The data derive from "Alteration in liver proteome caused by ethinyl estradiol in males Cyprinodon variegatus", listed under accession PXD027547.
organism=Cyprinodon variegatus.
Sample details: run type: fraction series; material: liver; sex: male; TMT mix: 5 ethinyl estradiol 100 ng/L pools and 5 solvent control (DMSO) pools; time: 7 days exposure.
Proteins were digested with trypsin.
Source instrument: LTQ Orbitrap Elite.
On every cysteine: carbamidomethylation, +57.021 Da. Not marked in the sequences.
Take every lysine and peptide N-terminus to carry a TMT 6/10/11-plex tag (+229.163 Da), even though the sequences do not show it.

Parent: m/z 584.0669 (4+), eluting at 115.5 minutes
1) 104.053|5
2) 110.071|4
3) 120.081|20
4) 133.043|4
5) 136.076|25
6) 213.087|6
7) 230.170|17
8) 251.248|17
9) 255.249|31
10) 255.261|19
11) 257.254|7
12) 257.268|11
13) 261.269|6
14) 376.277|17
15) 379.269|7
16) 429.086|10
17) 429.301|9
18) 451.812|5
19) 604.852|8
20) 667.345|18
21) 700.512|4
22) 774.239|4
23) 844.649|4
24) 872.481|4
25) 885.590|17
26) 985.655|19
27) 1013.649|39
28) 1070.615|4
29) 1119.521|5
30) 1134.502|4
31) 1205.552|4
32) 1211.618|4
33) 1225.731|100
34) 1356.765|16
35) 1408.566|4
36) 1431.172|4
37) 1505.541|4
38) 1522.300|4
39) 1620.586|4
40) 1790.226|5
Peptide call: KLGQQPDMFYCMK
Estimated probability: 0.99
Other candidates: none close
Modified residues: only the fixed ones
Molecular formula: C96[13C]12H172N21[15N]3O26S3
Precursor error: +1.5 ppm
Backbone bonds with an ion: 8 of 12
From protein: alanine transaminase (A0A3Q2EGZ6)
Position in protein: 450-462
Neutral mass: 2332.238 Da
Explained peaks:
ion	m/z
y1	376.277
y3	667.345
b2	700.512
b3^2	379.269
b4	885.590
b5	1013.649
b7	1225.731
b8	1356.765
b7-17^2	604.852
a5	985.655
PD internal	213.087
imm(M)	104.053
imm(F)	120.081
imm(C(cam))	133.043
imm(Y)	136.076
whole tag	230.170